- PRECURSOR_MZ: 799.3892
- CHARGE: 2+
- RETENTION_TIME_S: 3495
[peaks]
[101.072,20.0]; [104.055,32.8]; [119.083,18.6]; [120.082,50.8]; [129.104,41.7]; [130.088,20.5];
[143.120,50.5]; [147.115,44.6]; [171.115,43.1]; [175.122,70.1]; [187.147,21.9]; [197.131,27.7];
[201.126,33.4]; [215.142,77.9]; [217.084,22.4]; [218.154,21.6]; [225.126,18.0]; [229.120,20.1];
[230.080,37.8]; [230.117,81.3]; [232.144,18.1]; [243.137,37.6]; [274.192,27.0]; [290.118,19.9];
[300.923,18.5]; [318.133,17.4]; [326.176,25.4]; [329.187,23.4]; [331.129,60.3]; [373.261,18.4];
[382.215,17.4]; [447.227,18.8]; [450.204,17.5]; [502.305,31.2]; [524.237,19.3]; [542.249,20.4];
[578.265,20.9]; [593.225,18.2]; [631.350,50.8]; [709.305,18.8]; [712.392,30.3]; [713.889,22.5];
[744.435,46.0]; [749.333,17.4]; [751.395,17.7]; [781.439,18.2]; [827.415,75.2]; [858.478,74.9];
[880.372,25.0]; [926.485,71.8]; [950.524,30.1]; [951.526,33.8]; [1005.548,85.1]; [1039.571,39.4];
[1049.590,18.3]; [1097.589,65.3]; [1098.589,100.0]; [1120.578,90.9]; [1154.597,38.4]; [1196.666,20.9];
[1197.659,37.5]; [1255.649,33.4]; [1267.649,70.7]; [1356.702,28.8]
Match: TN(+0.98)NFDFNLEEVVR
Est. probability: 0.95
Modifications: deamidation on N2
Molecular formula: C70H104N18O25
Intensity explained: 31%
Bond coverage: 11 of 12
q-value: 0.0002
Precursor neutral mass: 1596.764 Da
Order not fixed by the main ion series: T1-N2
Peak identities: 120.08 = imm. F, 175.12 = y1, 217.08 = b2, 274.19 = y2, 331.13 = b3, 373.26 = y3, 502.31 = y4, 593.23 = b5, 631.35 = y5, 744.44 = y6, 858.48 = y7, 1005.55 = y8, 1120.58 = y9, 1267.65 = y10

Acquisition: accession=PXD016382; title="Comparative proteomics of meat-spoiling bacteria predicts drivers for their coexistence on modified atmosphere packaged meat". Recorded for this sample: material: bacterial cells; medium: meat simulation medium; time: exponential growth phase. Protein digestion was performed with trypsin. The mass spectrometer used was Q Exactive HF-X, with HCD as the fragmentation method.